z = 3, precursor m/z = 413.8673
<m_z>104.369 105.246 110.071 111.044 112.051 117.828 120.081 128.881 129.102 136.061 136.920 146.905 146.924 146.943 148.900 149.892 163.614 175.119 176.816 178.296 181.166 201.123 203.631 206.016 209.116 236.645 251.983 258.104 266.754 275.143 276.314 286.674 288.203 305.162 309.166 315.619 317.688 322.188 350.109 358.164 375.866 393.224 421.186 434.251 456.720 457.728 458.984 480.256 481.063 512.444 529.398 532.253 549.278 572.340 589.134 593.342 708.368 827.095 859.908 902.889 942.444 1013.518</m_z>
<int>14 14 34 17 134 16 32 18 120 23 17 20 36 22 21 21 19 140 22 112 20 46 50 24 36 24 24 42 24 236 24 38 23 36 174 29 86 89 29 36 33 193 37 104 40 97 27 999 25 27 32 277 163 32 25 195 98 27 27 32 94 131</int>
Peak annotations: y1+ (175.119), y2+ (322.188), y3+ (393.224), y4+ (480.256), y5+ (593.342), y6+ (708.368), y2-NH3+ (305.162), y8-H3PO4++ (457.728), y9-H3PO4+ (1013.518), b4-H3PO4+ (434.251), b4-NH3++ (258.104), b5-H3PO4+ (549.278), b5-H3PO4++ (275.143), b5-NH3++ (315.619), int. IS (201.123), imm. H (110.071), imm. F (120.081)
Best hit: KVS(ph)HDISAFR (near certain)
PTMs: phosphorylation on S3
Molecular formula: C51H83N16O18P
Calculated mass: 1238.5809 Da
Matched intensity: 57%
Backbone bonds with an ion: 6 of 9
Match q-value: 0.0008
From protein: Uncharacterized protein (A0A913Y5T0)
Residues: 61-70
Protein's organism: Exaiptasia diaphana
Residues the ladder does not order: K1-H4

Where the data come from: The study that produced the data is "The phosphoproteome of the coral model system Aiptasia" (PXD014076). Origin (species): Exaiptasia diaphana. Conditions of this sample: material: whole anemones; extract: TiO2 phosphopeptide enrichment after high pH fractionation. Protein cleavage by trypsin. Fragment m/z values are singly charged equivalents where a charge could be assigned, and as recorded otherwise.